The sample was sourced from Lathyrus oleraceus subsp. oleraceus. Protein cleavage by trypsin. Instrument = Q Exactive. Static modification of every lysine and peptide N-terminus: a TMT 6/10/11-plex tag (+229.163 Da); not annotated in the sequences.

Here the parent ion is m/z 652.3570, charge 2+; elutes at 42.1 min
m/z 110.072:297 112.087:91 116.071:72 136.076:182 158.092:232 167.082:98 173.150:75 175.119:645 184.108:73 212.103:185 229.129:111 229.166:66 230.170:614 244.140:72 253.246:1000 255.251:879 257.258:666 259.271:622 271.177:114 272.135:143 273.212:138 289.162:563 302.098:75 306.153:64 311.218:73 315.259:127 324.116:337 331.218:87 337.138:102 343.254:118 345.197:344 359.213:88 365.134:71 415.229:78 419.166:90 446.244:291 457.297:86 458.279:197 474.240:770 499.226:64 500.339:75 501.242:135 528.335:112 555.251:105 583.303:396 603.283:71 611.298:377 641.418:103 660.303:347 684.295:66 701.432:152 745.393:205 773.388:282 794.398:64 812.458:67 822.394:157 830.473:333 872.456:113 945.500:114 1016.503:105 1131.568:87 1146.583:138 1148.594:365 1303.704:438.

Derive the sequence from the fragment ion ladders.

The precursor at m/z 652.3570, charge 2+, has a neutral mass of 1302.699 Da.

y ions in order from the C-terminus, measured from water plus a proton (19.018):
y1 175.119: +156.101 = R
y? 701.432: +526.313 = a gap that this step does not resolve
y? 830.473: +129.041 = E
y? 945.500: +115.027 = D
From the last y ion to the intact peptide (MH+): 358.21 = E with the terminal +229.16

The b series is read from the N-terminus and starts from a proton (1.007):
b1 359.213: +358.206 = E with the terminal +229.16
b2 474.240: +115.027 = D
b3 603.283: +129.043 = E
b4 660.303: +57.020 = G
b5 773.388: +113.085 = L/I
b6 872.456: +99.068 = V
b8 1016.503: +144.047 = maybe G + S; order not shown
What remains between the final b ion and the whole peptide (MH+, less water)? 269.19 = maybe L/I + R; order not shown

Joining the ladders at b 1016.503 and y 175.119: 113.09 = L/I

These steps get as far as EDEGLV[144.047]LR, leaving the gaps open. Leu and Ile weigh the same, so both are written L.

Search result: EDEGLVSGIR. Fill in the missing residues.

144.047 Da is SG, whose residues add up to 144.053.
The whole peptide comes to 1302.698 Da, against 1302.699 measured.

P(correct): 99%
Peak annotations:
  474.240 b2
  175.119 y1
  230.170 tag ion
  1303.704 p
  660.303 b4
  830.473 y8
  446.244 a2
  773.388 b5
  158.092 y1-NH3
  745.393 a5
  701.432 y7
  945.500 y9
  271.177 y2-NH3
  872.456 b6
  1016.503 b8
  112.087 R-NH3 immonium
  359.213 b1
  331.218 a1
  415.229 y4-NH3
  302.098 int DEG
  603.283 b3
  812.458 y8-H2O